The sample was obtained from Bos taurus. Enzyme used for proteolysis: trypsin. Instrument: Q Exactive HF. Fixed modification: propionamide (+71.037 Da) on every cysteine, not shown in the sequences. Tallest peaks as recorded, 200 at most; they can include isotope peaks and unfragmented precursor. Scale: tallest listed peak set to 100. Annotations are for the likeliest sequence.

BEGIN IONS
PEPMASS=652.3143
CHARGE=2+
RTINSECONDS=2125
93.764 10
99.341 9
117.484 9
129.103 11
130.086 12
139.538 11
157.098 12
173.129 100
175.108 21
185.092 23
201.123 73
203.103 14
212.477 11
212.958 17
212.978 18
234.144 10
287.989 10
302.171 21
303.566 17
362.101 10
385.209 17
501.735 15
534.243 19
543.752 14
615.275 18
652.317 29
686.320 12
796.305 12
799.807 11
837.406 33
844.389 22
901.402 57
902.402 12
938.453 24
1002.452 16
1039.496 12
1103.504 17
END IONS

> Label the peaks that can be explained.
234.144 = y2, 615.275 = y5, 686.320 = y6, 844.389 = y8, 901.402 = y9, 1002.452 = y10, 501.735 = y10++, 1103.504 = y11, 201.123 = b2, 302.171 = b3, 129.103 = y1-H2O, 130.086 = y1-NH3, 837.406 = y9-CH4SO, 938.453 = y10-CH4SO, 543.752 = y11-NH3++, 385.209 = b4-H2O, 173.129 = a2, 652.317 = precursor++, 175.108 = internal-TT-CO, 185.092 = internal-TT-H2O, 203.103 = internal-TT, 902.402 = y9 M+1

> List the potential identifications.
SLTTGGTASM(+15.99)FSK - 0.99

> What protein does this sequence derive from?
Ribosyldihydronicotinamide dehydrogenase [quinone] (NQO2, Q3SZT2), residues 146 to 158.